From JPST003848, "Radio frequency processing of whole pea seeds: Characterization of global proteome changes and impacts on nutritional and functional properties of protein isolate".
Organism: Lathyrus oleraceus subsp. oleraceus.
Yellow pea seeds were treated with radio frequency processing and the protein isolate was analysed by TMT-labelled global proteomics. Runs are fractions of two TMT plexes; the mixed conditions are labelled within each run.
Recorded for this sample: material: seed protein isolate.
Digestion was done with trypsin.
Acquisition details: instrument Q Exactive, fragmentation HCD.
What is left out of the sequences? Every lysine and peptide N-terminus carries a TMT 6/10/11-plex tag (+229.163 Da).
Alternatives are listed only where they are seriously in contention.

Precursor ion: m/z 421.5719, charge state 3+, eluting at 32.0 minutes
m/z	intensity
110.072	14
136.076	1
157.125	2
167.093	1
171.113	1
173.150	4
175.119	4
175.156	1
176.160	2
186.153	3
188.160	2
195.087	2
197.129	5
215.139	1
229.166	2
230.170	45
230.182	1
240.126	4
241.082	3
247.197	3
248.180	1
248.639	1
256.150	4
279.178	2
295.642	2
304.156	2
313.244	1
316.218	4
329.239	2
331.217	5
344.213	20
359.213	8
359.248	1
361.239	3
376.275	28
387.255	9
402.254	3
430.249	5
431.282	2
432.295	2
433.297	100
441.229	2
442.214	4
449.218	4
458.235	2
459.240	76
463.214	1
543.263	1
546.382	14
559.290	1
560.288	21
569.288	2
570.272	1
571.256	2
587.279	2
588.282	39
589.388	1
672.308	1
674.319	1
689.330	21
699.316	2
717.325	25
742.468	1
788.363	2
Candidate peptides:
  NDEELGK, secure, 98%
Mods: only the fixed ones
Elemental formula: C48[13C]8H93N11[15N]2O19
Calculated monoisotopic mass: 1261.6920 Da
Error: +1.5 ppm
Matched intensity: 76%
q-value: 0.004
Annotation: 376.28 -> y1, 433.30 -> y2, 546.38 -> y3, 344.21 -> b1, 459.24 -> b2, 588.28 -> b3, 717.33 -> b4, 359.25 -> y1-NH3, 441.23 -> b2-H2O, 442.21 -> b2-NH3, 570.27 -> b3-H2O, 571.26 -> b3-NH3, 699.32 -> b4-H2O, 316.22 -> a1, 560.29 -> a3, 689.33 -> a4, 171.11 -> int(LG), 230.17 -> cleaved tag